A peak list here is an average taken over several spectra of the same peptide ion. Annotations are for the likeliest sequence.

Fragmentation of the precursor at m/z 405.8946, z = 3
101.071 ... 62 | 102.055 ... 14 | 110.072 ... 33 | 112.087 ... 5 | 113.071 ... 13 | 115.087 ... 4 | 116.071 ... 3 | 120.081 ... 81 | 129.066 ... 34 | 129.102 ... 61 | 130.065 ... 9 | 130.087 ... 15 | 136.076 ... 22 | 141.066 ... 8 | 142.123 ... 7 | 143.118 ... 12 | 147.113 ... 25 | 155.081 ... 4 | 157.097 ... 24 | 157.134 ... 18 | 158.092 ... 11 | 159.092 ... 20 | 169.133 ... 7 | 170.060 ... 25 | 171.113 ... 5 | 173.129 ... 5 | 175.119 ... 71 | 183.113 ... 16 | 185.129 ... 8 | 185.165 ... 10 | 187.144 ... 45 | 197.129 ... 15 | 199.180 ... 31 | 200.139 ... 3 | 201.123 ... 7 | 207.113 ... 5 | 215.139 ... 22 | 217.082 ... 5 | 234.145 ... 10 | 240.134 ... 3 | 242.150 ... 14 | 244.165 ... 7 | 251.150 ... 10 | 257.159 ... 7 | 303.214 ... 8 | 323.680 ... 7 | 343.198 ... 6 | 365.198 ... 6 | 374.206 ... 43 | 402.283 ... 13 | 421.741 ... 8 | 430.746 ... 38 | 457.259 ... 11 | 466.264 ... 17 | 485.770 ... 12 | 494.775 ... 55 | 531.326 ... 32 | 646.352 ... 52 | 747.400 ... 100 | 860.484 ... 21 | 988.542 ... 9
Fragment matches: y1 = 175.119, y2 = 303.214, y3 = 402.283, y4 = 531.326, y5 = 646.352, y5(2+) = 323.680, y6 = 747.400, y6(2+) = 374.206, y7 = 860.484, y7(2+) = 430.746, y8(2+) = 466.264, y9 = 988.542, y9(2+) = 494.775, b2 = 129.066, y1-NH3 = 158.092, y4-H2O(2+) = 257.159, y6-H2O(2+) = 365.198, y7-H2O(2+) = 421.741, y8-H2O(2+) = 457.259, y9-H2O(2+) = 485.770, a2 = 101.071, a3 = 200.139, VG-CO internal = 129.102, AV-CO internal = 143.118, VG internal = 157.097, AL-CO internal = 157.134, AV internal = 171.113, AL internal = 185.129, LT-CO internal = 187.144, LT-H2O internal = 197.129, LT internal = 215.139, TD internal = 217.082, GAL internal = 242.150, GALT internal = 343.198, immonium E = 102.055, immonium R-NH3 = 112.087
Possible sequences: {"GAVGALTDEVKR": "confident, 99%"}
Mods: none | Formula: C51H90N16O18 | Cleavages seen: 10 of 11 | Taxon: Escherichia coli

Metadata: Organism of origin: Escherichia coli. Fragmentation technique: HCD.